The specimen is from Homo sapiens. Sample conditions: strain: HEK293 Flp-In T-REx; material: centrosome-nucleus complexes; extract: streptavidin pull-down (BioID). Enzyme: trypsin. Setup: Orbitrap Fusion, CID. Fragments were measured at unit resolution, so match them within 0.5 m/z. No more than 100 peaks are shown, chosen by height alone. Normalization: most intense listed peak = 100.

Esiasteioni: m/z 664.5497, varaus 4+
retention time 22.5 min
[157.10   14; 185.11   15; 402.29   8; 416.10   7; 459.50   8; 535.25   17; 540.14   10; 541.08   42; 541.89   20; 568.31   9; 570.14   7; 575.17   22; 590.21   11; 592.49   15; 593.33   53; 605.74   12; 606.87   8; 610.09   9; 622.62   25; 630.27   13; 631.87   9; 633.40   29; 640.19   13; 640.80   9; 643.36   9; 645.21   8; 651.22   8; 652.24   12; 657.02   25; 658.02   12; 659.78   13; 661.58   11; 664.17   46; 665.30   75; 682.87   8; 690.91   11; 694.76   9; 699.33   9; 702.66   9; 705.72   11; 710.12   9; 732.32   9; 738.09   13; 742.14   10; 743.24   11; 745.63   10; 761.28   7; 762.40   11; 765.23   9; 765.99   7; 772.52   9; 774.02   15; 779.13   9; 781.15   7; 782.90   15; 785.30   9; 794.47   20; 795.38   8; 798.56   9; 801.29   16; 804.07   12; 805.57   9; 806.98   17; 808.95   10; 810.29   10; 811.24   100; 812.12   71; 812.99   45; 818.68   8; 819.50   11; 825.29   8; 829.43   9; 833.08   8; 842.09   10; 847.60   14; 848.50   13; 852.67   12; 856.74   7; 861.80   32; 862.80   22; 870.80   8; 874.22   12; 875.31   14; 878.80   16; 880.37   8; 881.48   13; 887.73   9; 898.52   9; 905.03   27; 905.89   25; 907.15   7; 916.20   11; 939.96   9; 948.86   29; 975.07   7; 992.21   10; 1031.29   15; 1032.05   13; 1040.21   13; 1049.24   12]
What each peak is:
847.60  y7
762.40  y12++
811.24  y13++
541.08  y13+++
861.80  y14++
992.21  y17++
1049.24  y18++
185.11  b2
157.10  a2
402.29  a5
829.43  y7-H2O or b9-H2O
905.03  y15++ or b17++
Assignment: ALASSENSSSTPEEC[+57.0215]EEMSEKPKK
Confidence in the match: 60%
Measured neutral mass: 2654.170 Da